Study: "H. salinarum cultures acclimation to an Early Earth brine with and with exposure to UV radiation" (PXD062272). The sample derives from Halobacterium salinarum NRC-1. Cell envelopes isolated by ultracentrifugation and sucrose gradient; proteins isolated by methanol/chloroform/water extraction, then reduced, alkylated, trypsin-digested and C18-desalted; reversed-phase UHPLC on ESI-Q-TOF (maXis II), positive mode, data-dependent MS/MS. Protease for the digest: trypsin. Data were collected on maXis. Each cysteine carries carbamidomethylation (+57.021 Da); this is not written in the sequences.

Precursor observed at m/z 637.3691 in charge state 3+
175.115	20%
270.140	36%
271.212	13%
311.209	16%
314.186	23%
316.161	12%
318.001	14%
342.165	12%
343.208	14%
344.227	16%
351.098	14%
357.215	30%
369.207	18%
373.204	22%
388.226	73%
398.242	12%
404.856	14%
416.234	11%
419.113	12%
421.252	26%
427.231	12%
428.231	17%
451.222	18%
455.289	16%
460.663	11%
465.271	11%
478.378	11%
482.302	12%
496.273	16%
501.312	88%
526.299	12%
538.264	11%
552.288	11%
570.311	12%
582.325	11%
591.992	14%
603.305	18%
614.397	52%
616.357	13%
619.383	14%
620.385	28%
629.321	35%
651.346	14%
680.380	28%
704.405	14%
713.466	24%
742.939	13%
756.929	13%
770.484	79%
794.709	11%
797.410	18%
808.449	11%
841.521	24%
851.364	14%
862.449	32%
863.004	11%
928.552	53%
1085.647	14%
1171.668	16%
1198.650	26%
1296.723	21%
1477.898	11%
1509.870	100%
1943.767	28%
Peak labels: 388.226: y4; 501.312: y5 +L; 614.397: y6 +L; 713.466: y7 +V; 770.484: y8 +G; 841.521: y9 +A; 928.552: y10 +S; 1171.668: y13 +SGV; 1509.870: y17; 1296.723: b15; 314.186: y3-NH3; 270.140: b3-H2O; 808.449: b9-H2O
Rank 1: SVTLPAGLSGVSAGVLLGVGR
Estimated confidence: strong, 90%
Mods: none | Formula: C84H148N24O26 | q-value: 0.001 | From protein: Phosphate transport system permease protein (pstC1, Q9HML6) | Position in protein: 266-286 | Precursor neutral mass: 1909.085 Da | Stretches of unproven order: S1-L4, P5-L8, S9-V11, G18-R21